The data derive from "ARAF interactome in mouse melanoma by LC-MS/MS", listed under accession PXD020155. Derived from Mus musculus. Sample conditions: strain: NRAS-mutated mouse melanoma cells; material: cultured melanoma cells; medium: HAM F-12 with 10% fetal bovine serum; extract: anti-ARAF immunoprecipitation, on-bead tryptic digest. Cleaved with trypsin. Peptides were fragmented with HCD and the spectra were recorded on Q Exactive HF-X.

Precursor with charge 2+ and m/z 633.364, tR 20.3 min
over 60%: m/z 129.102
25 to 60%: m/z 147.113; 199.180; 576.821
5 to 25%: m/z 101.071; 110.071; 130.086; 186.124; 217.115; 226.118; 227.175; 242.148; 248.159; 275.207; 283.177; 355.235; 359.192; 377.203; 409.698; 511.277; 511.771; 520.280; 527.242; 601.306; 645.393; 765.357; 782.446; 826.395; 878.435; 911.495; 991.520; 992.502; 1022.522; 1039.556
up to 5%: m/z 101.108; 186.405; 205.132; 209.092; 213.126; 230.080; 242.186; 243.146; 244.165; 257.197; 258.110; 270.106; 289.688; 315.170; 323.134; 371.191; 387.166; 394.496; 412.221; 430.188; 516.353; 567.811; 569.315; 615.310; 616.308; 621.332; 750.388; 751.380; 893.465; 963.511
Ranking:
* ILQEHEQIKK: secure
PTMs: none | Molecular formula: C56H96N16O17 | Monoisotopic mass: 1264.7139 Da | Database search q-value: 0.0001 | Source protein: Eukaryotic translation initiation factor 3 subunit A (Eif3a, P23116) | Neutral mass: 1264.713 Da
Annotated peaks: 101.071 -> immonium Q, 101.108 -> immonium K, 110.071 -> immonium H, 129.102 -> y1-H2O, 130.086 -> y1-NH3, 147.113 -> y1, 199.180 -> a2, 227.175 -> b2, 242.148 -> LQ internal, 242.186 -> IK internal, 257.197 -> y2-H2O, 258.110 -> QE internal, 275.207 -> y2, 355.235 -> b3, 371.191 -> LQE internal, 511.277 -> y8-H2O++, 511.771 -> y8-NH3++, 516.353 -> y4, 520.280 -> y8++, 567.811 -> y9-H2O++, 576.821 -> y9++, 621.332 -> b5, 645.393 -> y5, 782.446 -> y6, 878.435 -> b7, 911.495 -> y7, 991.520 -> b8, 1022.522 -> y8-NH3, 1039.556 -> y8